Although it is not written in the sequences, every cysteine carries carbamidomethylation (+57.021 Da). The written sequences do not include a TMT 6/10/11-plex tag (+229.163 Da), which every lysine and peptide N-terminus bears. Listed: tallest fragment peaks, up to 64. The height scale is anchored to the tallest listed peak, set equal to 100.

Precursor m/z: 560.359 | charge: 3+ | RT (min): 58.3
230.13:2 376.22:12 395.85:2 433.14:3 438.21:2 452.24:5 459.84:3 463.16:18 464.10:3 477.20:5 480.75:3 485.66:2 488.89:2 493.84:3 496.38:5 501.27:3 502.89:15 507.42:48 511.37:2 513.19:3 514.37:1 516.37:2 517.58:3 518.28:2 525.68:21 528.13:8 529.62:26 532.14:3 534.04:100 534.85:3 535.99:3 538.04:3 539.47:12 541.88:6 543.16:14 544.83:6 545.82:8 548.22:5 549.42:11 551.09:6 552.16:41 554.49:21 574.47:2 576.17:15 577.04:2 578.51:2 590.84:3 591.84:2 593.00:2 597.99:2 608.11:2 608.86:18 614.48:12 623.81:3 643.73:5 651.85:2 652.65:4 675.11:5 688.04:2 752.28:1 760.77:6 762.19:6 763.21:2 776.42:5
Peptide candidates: {"RQLYLTVLSK": "secure, 99%"}
Mods: only the fixed ones | Molecular formula: C72[13C]8H137N17[15N]2O19 | Intensity explained: 30% | Protein's organism: Mus musculus | Order taken from the database: R1-L5
Fragment matches: {"552.16": "b7(2+)", "554.49": "parent-18(3+)", "463.16": "y2", "608.86": "b8(2+)", "576.17": "y3", "502.89": "b6(2+)", "543.16": "b7-18(2+)", "376.22": "y1", "776.42": "y5", "464.10": "y2 isotope", "577.04": "y3 isotope"}

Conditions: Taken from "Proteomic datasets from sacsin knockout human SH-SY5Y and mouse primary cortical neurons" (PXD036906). The specimen is from Mus musculus. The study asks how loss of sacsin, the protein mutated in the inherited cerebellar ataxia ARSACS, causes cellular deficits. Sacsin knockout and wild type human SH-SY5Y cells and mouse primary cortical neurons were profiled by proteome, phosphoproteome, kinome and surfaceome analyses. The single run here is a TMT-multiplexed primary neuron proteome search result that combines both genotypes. Enzyme used for proteolysis: trypsin. Acquired with CID fragmentation. MS2 resolution: low (0.5 m/z tolerance).